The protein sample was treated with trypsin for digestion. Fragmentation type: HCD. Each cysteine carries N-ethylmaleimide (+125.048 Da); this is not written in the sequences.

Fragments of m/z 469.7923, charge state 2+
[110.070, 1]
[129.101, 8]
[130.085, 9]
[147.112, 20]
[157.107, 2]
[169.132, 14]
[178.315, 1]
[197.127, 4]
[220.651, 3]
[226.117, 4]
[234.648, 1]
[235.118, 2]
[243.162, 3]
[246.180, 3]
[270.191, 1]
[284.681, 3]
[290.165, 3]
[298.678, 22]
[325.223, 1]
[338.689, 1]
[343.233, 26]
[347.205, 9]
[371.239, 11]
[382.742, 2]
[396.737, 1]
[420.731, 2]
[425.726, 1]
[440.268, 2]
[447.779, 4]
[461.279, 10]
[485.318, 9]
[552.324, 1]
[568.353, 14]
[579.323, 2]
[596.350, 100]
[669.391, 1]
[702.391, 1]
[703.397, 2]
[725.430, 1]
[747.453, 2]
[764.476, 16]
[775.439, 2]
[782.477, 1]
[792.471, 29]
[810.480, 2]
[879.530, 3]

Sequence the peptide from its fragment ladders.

Charge 2+ and m/z 469.7923 put the neutral mass of the precursor at 937.570 Da.

Stepping through the y ions from the C-terminus, beginning from water plus a proton (19.018):
y1 147.112: +128.094 = K
y2 246.180: +99.068 = V
y3 343.233: +97.053 = P
y 669.391: +326.158 = an open gap
y 782.477: +113.086 = L/I
Delta mass, final y ion to intact peptide (MH+): 156.10 = R

b series, N-terminal end first, starting from the mass of a proton (1.007):
b2 270.191: +269.184 = a mass that would fit L/I + R
b3 371.239: +101.048 = T
b5 596.350: +225.111 = a mass that would fit P + Q
b7 792.471: +196.121 = a mass that would fit P + V
The gap from the last b ion to the whole peptide (MH+, less water) is 128.10, which corresponds to K

Reading, N- to C-terminus: RLT<225.111>PVK (unresolved stretches are given as masses). L = Leu or Ile.

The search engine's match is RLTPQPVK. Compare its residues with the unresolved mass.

The gap of 225.111 is PQ, calculated 225.111.
Its calculated mass is 937.571 Da, and the precursor gives 937.570.

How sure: 0.99
Annotation: 147.11 = y1, 246.18 = y2, 343.23 = y3, 669.39 = y6, 782.48 = y7, 270.19 = b2, 371.24 = b3, 234.65 = b4++, 596.35 = b5, 298.68 = b5++, 347.21 = b6++, 792.47 = b7, 396.74 = b7++, 129.10 = y1-H2O, 130.09 = y1-NH3, 325.22 = y3-H2O, 579.32 = b5-NH3, 290.17 = b5-NH3++, 338.69 = b6-NH3++, 775.44 = b7-NH3, 568.35 = a5, 764.48 = a7, 461.28 = precursor-NH3++, 169.13 = int(PV-CO), 197.13 = int(PV), 226.12 = int(PQ)